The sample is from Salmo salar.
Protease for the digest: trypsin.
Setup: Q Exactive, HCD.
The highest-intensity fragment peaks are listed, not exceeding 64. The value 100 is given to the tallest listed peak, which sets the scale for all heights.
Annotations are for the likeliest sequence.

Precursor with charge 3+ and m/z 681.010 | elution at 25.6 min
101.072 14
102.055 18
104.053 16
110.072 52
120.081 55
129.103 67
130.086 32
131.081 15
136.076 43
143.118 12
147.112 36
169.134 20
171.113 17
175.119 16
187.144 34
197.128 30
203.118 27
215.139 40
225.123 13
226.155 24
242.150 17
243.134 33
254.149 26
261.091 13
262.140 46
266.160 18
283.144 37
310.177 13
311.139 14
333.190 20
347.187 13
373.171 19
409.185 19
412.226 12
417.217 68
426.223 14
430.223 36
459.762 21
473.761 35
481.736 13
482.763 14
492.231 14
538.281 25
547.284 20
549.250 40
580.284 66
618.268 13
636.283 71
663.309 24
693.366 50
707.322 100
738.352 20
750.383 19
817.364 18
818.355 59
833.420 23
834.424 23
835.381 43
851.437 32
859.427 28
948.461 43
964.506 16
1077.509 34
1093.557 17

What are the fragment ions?
707.32 -> y7 | 636.28 -> y6 | 417.22 -> b9-H2O++ | 129.10 -> y1-H2O | 580.28 -> b6 | 818.36 -> y8-NH3 | 110.07 -> imm. H | 693.37 -> b7 | 262.14 -> y2 | 835.38 -> y8 | 948.46 -> y9 | 549.25 -> y5 | 215.14 -> TL internal | 147.11 -> y1 | 473.76 -> b10-H2O++ | 1077.51 -> y10 | 187.14 -> TL-CO internal | 243.13 -> LE internal | 851.44 -> b9 | 130.09 -> y1-NH3 | 197.13 -> TL-H2O internal | 538.28 -> b11-H2O++ | 834.42 -> b9-NH3 | 833.42 -> b9-H2O | 547.28 -> b11++ | 409.19 -> y8-H2O++ | 750.38 -> b8 | 373.17 -> y3-H2O | 102.06 -> imm. E | 817.36 -> y8-H2O | 266.16 -> b2 | 1093.56 -> b11 | 171.11 -> IG internal | 242.15 -> LQ internal | 964.51 -> b10 | 101.07 -> imm. Q | 482.76 -> b10++ | 426.22 -> b9++ | 492.23 -> y4 | 618.27 -> y6-H2O | 347.19 -> b7++ | 225.12 -> LE-H2O internal | 143.12 -> IG-CO internal

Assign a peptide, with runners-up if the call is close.
1. HKGDAAIGTLELQASGTEDK, probability 0.99